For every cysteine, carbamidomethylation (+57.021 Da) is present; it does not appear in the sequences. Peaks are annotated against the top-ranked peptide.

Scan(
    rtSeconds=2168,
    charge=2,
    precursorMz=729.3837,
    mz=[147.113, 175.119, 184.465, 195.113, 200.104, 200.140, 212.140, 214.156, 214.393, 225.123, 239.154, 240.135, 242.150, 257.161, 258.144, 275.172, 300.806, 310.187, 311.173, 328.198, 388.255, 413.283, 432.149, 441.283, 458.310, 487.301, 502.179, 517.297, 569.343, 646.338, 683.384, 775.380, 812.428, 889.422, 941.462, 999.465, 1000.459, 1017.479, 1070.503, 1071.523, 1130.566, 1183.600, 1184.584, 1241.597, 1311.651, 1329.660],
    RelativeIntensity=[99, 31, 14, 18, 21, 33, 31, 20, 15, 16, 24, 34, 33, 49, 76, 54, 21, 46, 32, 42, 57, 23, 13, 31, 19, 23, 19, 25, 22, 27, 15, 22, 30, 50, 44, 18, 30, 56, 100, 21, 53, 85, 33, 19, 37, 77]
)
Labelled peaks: {"1070.503": "b9", "147.113": "y1", "1183.600": "b10", "1329.660": "y11", "258.144": "y2-NH3", "388.255": "y3", "1017.479": "y8", "275.172": "y2", "1130.566": "y9", "889.422": "y7", "257.161": "y2-H2O", "310.187": "b3-H2O", "941.462": "b8", "328.198": "b3", "1311.651": "b11", "242.150": "QL internal", "200.140": "b2", "311.173": "b3-NH3", "441.283": "b4", "812.428": "b7", "1000.459": "y8-NH3", "646.338": "y5", "517.297": "y4", "413.283": "a4", "569.343": "b5", "775.380": "y6", "200.104": "AQ internal", "214.156": "QL-CO internal", "1241.597": "y10-NH3", "502.179": "NEEE internal", "999.465": "y8-H2O", "683.384": "b6"}
Putative IDs:
1. KAQLQNEEELQK: confident, 99%
Elemental formula: C61H104N18O23
Theoretical neutral mass: 1456.7522 Da
Mass error: +0.5 ppm
Matched intensity: 81%
Cleavages seen: 11 of 11
Precursor neutral mass: 1456.753 Da
Stretches of unproven order: none

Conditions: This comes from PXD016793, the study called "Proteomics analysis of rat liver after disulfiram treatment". Sample from Rattus norvegicus. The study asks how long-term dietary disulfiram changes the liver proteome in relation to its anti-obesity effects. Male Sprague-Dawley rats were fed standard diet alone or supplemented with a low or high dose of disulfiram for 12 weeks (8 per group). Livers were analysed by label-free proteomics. Recorded for this sample: strain: Sprague-Dawley; material: liver; treatment: none (standard diet alone); dose: 0 mg/kg body weight; medium: standard diet; time: 12 weeks. Protease: trypsin. Instrument used: Q Exactive. Fragmentation used: HCD.